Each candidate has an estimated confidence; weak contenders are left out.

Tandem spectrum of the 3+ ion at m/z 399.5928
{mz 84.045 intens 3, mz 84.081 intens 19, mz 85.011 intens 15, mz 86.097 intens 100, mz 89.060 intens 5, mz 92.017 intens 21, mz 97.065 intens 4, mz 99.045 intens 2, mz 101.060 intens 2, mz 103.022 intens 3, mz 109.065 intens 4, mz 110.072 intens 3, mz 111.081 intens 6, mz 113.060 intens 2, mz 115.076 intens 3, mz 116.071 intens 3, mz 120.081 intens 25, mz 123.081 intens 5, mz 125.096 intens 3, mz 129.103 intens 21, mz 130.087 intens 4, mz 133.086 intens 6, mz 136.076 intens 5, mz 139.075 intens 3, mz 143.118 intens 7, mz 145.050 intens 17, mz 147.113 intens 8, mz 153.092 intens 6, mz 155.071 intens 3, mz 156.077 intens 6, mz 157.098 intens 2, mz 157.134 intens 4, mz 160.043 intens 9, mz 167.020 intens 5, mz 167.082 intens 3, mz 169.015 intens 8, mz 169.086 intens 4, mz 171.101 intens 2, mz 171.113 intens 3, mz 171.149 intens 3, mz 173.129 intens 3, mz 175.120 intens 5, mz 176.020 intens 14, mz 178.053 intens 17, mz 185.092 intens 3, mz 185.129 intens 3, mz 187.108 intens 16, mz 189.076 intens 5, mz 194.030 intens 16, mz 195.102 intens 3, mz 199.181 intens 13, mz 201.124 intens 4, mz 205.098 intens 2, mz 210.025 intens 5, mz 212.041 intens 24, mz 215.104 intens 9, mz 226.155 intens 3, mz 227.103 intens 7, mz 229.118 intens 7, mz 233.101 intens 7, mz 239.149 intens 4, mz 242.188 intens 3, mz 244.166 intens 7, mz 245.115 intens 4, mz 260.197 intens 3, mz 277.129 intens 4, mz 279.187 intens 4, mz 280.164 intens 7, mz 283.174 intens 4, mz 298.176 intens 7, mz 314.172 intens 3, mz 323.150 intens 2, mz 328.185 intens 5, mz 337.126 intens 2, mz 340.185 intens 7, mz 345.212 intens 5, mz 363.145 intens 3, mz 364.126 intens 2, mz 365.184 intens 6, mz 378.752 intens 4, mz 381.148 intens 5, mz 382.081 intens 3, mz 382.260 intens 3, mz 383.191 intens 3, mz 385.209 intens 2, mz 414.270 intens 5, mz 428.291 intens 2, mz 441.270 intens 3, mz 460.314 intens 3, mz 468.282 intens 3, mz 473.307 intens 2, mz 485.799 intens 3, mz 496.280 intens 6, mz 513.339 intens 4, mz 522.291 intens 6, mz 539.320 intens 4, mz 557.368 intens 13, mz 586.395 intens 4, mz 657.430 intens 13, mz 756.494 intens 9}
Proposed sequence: ILDVVALKTPK
Probability correct: 50%
Competing matches: LLDVVALKTPK 50%
Mass alone cannot separate the I and L versions.
Peak assignments for the leading candidate: immonium K-NH3 = 84.081, immonium L/I = 86.097, y_1-H2O = 129.103, y_1-NH3 = 130.087, y_1 = 147.113, a_2 = 199.181, y_2-H2O = 226.155, y_2 = 244.166, internal-DVV = 314.172, y_3-NH3 = 328.185, y_3 = 345.212, y_7 2+ = 378.752, internal-DVVA = 385.209, internal-ALKT = 414.270, y_8 2+ = 428.291, b_4 = 441.270, y_4 = 473.307, y_9 2+ = 485.799, y_5 = 586.395, y_6 = 657.430, y_7 = 756.494

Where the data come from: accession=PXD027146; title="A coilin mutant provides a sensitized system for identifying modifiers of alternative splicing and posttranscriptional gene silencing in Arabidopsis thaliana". organism=Arabidopsis thaliana. The proteins underwent trypsin digestion. Instrument and fragmentation method: Q Exactive, HCD.